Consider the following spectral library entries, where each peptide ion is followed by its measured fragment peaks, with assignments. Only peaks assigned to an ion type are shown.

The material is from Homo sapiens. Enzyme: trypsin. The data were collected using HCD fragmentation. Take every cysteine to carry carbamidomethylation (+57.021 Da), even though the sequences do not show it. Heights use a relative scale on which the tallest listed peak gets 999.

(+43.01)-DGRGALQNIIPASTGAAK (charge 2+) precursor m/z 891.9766
    101.072,91 = Imm-Q
    129.102,150 = y1-H2O
    130.087,72 = y1-NH3
    141.103,40 = PA-CO internal
    147.113,172 = y1
    169.098,58 = PA internal
    200.140,39 = y2-H2O
    201.124,43 = y2-NH3
    218.150,185 = y2
    256.130,36 = PAS internal
    289.188,58 = y3
    346.208,143 = y4
    447.255,97 = y5
    534.289,108 = y6
    605.326,38 = y7
    613.307,47 = b6
    702.379,999 = y8
    741.368,49 = b7
    812.960,637 = y17²⁺
    815.464,112 = y9
    855.408,99 = b8
    882.970,76 = precursor-H2O²⁺
    883.465,505 = precursor-NH3²⁺
    940.492,56 = a9
    968.492,178 = b9
    1042.590,49 = y11
    1053.582,147 = a10
    1064.548,84 = b10-NH3
    1081.577,824 = b10
    1249.667,73 = b12
    1336.700,58 = b13
    1494.758,39 = b15
    1565.812,79 = b16
    1636.853,67 = b17
Conf.: 0.99

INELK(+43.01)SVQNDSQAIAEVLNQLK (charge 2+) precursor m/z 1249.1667
    200.103,78 = QA internal
    228.134,277 = b2
    242.149,68 = QL internal
    243.108,130 = QN internal
    244.092,187 = NE internal
    260.197,124 = y2
    285.193,71 = LK(+43.01) internal
    356.193,74 = LNQ internal
    357.177,970 = b3
    371.230,76 = y3-NH3
    388.256,63 = y3
    453.235,64 = b4-NH3
    470.259,412 = b4
    502.299,543 = y4
    528.277,181 = NELK(+43.01) internal
    598.360,65 = y5-NH3
    615.383,716 = y5
    641.360,140 = b5
    714.452,413 = y6
    728.395,66 = b6
    810.441,71 = b7-NH3
    843.497,291 = y7
    914.533,999 = y8
    1027.610,374 = y9
    1098.655,394 = y10
    1184.587,70 = b10
    1185.584,73 = b10 isotope
    1313.730,498 = y12
    1428.764,400 = y13
    1542.813,585 = y14
    1652.847,126 = y15-H2O
    1653.859,506 = y15-NH3
    1670.869,607 = y15
    1769.935,248 = y16
    1839.959,135 = y17-NH3
    1856.975,727 = y17
Conf.: 0.99

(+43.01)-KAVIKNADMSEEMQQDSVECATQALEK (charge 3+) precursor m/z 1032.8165
    229.118,102 = VE internal
    258.145,248 = y2-H2O
    260.107,160 = MQ internal
    276.154,221 = y2
    290.080,160 = EC internal
    372.149,119 = QQD internal
    389.237,264 = y3
    412.292,229 = AVIK internal
    460.275,489 = y4
    516.249,111 = y9-H2O²⁺
    542.280,111 = b10-H2O²⁺
    566.368,167 = b5-NH3
    571.309,105 = y5-NH3
    588.335,247 = y5
    680.329,237 = b12²⁺
    689.382,402 = y6
    760.420,290 = y7
    794.865,109 = y14-H2O²⁺
    883.499,226 = b8
    920.450,671 = y8
    1014.531,203 = b9
    1027.145,155 = precursor-NH3³⁺
    1049.495,999 = y9
    1148.564,294 = y10
    1230.617,202 = b11
    1235.597,422 = y11
    1333.609,122 = y12-NH3
    1350.619,561 = y12
    1359.656,395 = b12
    1461.654,244 = y13-NH3
    1473.672,101 = b13-NH3
    1478.666,317 = y13
    1490.698,163 = b13
    1589.702,103 = y14-NH3
    1618.734,109 = b14
Conf.: 0.85
Other possibilities: KAVIK(+43.01)NADMSEEMQQDSVECATQALEK (0.15)